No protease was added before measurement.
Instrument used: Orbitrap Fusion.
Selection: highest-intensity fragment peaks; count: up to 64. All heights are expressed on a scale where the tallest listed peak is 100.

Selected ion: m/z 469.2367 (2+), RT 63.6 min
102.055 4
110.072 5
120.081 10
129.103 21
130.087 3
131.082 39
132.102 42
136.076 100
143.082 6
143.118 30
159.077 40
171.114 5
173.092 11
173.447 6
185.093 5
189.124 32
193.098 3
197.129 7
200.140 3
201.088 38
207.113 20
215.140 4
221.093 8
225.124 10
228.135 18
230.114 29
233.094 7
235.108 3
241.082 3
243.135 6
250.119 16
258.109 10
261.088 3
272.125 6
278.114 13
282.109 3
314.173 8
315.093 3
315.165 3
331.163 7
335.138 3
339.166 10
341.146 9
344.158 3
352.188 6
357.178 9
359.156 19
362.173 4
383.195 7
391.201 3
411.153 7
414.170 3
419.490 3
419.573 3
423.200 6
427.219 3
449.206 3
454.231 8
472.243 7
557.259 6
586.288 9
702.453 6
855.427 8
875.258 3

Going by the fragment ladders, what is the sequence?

The precursor is at m/z 469.2367, its charge is 2+, and its neutral mass is 936.459 Da.

y series read C-terminus first; origin at water plus a proton (19.018):
y1 132.102: +113.084 = L/I
y2 189.124: +57.022 = G
y3 352.188: +163.064 = Y
Step from the last y ion to MH+: 585.28 = an unassigned stretch

b series read N-terminus first; origin at a proton (1.007):
b2 159.077: +158.070 = a gap that may be A + S, or G + T (this step gives no order)
b3 230.114: +71.037 = A
b4 359.156: +129.042 = E
b5 472.243: +113.087 = L/I
b6 586.288: +114.045 = N
Beyond the last b ion, up to the whole peptide (MH+, less water): 333.17 = a gap that may be F + W (this step gives no order)

Reading, N- to C-terminus: [158.070]AELNYGL (unresolved stretches are given as masses). Leu and Ile weigh the same, so both are written L.

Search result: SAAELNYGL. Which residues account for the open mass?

- SA: calculated 158.069, observed 158.070
The whole peptide comes to 936.455 Da, against 936.459 measured.

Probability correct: 0.99
Peaks accounted for:
imm. Y	136.08
y1	132.10
b2	159.08
a2	131.08
internal AE	201.09
y2	189.12
b3	230.11
b4	359.16
internal LN	228.14
internal NY-28	250.12
internal NY	278.11
internal AE-28	173.09
internal EL-18	225.12
internal ELN-18	339.17
internal ELN	357.18
b6	586.29
b4-18	341.15
internal AEL	314.17
b5-18	454.23
internal YG	221.09
b5	472.24
a4	331.16
internal EL	243.14
y3	352.19
internal AA	143.08
internal AAE	272.13
y2-18	171.11
imm. E	102.06
internal EL-28	215.14
internal LNY	391.20
y4-17	449.21
internal NYG	335.14
internal LN-28	200.14
internal YG-28	193.10